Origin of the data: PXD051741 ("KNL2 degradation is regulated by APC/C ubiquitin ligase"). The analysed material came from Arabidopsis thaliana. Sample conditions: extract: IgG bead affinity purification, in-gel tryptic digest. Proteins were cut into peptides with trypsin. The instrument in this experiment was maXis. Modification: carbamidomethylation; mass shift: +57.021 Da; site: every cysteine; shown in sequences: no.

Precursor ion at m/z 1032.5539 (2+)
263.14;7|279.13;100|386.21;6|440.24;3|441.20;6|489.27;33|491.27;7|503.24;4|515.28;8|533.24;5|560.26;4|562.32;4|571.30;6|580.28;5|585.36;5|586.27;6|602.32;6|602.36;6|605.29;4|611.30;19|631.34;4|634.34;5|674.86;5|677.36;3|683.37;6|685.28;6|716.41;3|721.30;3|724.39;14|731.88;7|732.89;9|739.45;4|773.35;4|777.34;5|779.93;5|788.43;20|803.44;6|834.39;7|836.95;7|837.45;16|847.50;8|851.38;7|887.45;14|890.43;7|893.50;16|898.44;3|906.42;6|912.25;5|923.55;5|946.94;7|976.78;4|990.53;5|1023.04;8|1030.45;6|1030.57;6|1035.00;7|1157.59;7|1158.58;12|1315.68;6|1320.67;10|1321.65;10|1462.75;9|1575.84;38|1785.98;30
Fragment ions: 279.13 y2, 489.27 y4, 602.36 y5, 683.37 b7, 1315.68 b13, 1462.75 b14, 731.88 b14++, 1575.84 b15, 788.43 b15++, 836.95 b16++, 1785.98 b17, 893.50 b17++
Call: KVSPGDVVEFSGIFLPIPY (confidence 80%)
Precursor neutral mass: 2063.093 Da